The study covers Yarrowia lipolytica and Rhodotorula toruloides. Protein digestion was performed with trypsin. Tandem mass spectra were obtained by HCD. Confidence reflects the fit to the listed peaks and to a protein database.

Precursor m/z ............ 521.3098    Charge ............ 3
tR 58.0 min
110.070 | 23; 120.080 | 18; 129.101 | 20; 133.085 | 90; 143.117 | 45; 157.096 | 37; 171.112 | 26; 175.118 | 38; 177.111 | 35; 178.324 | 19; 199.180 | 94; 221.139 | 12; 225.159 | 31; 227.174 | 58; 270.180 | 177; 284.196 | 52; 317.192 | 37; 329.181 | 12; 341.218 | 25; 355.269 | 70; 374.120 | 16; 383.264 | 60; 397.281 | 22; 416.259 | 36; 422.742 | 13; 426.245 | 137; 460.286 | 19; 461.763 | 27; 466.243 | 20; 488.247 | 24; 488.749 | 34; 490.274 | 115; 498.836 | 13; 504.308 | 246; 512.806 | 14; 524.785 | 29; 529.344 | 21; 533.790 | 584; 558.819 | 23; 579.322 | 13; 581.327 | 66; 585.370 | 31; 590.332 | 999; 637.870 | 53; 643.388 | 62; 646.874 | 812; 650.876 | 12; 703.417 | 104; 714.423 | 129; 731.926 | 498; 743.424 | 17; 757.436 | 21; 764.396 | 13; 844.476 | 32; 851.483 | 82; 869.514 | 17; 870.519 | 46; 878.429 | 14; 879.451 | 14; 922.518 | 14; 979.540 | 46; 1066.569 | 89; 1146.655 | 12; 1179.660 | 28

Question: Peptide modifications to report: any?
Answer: None.

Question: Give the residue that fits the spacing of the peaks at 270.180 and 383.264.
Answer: Gap 113.084: leucine or isoleucine (L/I), residue mass 113.084.

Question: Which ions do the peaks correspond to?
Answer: y1 +R = 175.12, y3 +AA = 317.19, y4 +V = 416.26, y5 +L = 529.34, y6 +N = 643.39, y7 +A = 714.42, y8 +H = 851.48, y8^2+ = 426.25, y9 +A = 922.52, y9^2+ = 461.76, y10 +G = 979.54, y10^2+ = 490.27, y11 +S = 1066.57, y11^2+ = 533.79, y12 +L = 1179.66, y12^2+ = 590.33, y13^2+ +I = 646.87, y14^2+ +I = 703.42, y15^2+ +G = 731.93, b2 +VG = 157.10, b3 +I = 270.18, b4 +I = 383.26, b12 = 1146.66, y11-H2O^2+ = 524.79, y12-H2O^2+ = 581.33, y13-H2O^2+ = 637.87, a2 = 129.10, a4 = 355.27, internal-GI-CO = 143.12, internal-GI = 171.11, internal-II-CO = 199.18, internal-II = 227.17, internal-GII = 284.20, internal-LSGA = 329.18, internal-GIIL = 397.28, Imm-H = 110.07

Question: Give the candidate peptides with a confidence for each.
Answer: VGIILSGAHANLVAAR, very high, 99%